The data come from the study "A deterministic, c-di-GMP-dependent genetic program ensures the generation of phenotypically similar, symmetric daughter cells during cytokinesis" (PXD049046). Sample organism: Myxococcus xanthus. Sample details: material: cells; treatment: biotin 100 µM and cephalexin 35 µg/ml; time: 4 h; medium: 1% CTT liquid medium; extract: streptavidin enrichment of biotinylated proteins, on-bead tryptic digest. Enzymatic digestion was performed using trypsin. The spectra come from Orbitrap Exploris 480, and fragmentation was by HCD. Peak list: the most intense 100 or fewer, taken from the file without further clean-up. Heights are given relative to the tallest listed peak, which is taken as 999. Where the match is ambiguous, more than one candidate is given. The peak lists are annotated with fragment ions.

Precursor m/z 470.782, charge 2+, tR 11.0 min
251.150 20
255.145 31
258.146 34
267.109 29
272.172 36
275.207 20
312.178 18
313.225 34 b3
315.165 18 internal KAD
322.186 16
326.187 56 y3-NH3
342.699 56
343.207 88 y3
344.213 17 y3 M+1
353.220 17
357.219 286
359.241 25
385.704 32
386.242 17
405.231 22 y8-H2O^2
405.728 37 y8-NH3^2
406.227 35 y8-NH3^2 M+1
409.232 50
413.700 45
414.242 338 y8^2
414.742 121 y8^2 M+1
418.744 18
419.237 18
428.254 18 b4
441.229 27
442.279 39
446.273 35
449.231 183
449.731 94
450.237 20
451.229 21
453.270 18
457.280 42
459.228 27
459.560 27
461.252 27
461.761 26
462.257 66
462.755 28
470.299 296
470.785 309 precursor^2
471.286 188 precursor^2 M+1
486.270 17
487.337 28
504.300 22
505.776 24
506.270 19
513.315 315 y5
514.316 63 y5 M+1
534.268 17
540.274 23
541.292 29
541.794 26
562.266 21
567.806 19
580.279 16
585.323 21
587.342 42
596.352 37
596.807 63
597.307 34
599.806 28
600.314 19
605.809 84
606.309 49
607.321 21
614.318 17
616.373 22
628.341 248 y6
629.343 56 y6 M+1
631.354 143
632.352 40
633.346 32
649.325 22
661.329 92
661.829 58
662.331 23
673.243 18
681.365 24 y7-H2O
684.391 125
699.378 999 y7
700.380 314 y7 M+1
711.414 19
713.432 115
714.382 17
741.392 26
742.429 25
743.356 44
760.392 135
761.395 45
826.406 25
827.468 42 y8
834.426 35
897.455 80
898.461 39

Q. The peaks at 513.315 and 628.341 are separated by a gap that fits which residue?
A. The spacing of 115.026 matches aspartate (D), whose residue mass is 115.027.

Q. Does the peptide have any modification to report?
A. Nope.

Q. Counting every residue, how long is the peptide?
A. The peptide has 9 residues.

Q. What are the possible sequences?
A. LKADGIPAR, confident
Looks chimeric with: AQEAIHEGQSLAR (3+, m/z 470.58): y3 359.241, y4 446.273, y6 631.354, y7 760.392, y8 897.455